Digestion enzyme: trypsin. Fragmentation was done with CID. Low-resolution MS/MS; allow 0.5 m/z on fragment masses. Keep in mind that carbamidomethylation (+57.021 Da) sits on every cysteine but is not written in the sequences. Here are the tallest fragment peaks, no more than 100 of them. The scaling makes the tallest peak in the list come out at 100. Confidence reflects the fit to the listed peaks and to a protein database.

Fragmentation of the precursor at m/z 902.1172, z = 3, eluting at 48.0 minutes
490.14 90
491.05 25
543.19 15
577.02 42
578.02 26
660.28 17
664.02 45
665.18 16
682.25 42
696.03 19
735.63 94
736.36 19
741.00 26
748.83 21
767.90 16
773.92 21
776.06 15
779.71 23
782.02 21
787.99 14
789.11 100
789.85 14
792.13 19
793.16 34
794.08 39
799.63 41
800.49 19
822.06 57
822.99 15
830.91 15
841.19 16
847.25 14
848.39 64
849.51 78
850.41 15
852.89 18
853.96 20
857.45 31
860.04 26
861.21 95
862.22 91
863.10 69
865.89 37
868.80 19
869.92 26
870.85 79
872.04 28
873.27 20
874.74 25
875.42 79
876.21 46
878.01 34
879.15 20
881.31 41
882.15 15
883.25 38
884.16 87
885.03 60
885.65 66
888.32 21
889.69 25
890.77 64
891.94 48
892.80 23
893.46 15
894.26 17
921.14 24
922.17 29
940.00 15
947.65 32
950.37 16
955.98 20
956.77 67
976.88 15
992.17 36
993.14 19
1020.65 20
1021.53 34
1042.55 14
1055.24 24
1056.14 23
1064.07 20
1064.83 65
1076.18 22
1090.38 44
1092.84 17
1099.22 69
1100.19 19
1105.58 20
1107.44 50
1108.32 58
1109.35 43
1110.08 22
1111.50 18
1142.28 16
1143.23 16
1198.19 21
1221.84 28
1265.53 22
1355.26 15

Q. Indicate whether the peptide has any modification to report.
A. Yes. On the peptide: oxidation on M12.

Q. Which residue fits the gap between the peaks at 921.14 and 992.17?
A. Observed 71.03, residue mass 71.04, matched to alanine (A).

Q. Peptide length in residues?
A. Residue count: 24.

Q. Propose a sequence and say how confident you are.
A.
1) LVQVRPVSEVTM[Oxidation]DQNAQESSPFAR | 0.99

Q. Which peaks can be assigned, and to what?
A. {"b(13)^2+": 735.63, "y(4)": 490.14, "y(17)^2+ or b(17)^2+": 956.77, "b(19)^2+": 1064.83, "b(20)^2+": 1108.32, "b(10)": 1107.44, "y(6)": 664.02, "y(5)": 577.02, "y(14)^2+ or b(14)^2+": 799.63, "y(9)": 992.17, "y(7)": 793.16, "y(4) isotope": 491.05, "y(8)": 921.14, "b(23)^2+": 1265.53, "y(13)^2+": 748.83, "y(9) isotope": 993.14, "y(6) isotope": 665.18}

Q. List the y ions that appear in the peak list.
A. y4, y5, y6, y7, y8, y9 and y13.